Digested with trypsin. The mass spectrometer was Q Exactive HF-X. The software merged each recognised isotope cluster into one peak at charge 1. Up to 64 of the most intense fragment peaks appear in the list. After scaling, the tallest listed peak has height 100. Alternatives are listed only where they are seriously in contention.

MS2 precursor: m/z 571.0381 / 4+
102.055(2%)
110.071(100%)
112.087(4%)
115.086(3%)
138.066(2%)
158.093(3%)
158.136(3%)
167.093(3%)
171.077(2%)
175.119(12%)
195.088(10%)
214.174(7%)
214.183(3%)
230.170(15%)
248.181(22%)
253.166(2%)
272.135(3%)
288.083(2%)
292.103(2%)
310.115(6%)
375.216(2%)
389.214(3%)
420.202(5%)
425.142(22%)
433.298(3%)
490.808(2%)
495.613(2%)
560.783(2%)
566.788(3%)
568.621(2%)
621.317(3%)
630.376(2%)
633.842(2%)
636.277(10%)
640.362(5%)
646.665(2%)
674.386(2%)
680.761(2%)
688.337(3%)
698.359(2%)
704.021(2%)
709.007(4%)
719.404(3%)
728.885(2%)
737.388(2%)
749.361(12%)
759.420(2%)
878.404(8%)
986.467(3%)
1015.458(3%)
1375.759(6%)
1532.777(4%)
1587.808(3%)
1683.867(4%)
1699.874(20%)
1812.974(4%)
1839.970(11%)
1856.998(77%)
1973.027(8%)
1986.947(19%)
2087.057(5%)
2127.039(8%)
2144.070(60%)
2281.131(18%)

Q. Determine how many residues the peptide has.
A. 17 residues in total.

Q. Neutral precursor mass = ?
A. Using (m/z − 1.00728) × 4, the mass is 2280.123 Da.

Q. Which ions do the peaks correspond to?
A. 175.119 y1 | 420.202 y3 | 636.277 y5 | 749.361 y6 | 878.404 y7 | 1015.458 y8 | 737.388 y10(2+) | 1587.808 y11 | 1856.998 y13 | 2087.057 y15 | 2144.070 y16 | 195.088 b2 | 310.115 b3 | 425.142 b4 | 633.842 b9(2+) | 1532.777 b11 | 621.317 b14(3+) | 158.093 y1-NH3 | 272.135 y2-NH3 | 1839.970 y13-NH3 | 2127.039 y16-NH3 | 292.103 b3-H2O | 167.093 a2 | 2281.131 parent | 288.083 internal GDD | 102.055 imm E | 110.071 imm H | 112.087 imm R-NH3 | 230.170 intact tag

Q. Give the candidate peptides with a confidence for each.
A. HGDDLRNTK(+229.16)HEISEMNR
Estimated confidence: 99%

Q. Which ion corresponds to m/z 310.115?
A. Peak m/z 310.115 -> b3: the first 3 residues (HGD), charge 1+.

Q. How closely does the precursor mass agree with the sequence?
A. A theoretical m/z of 571.0381 puts the error at 0.0 ppm.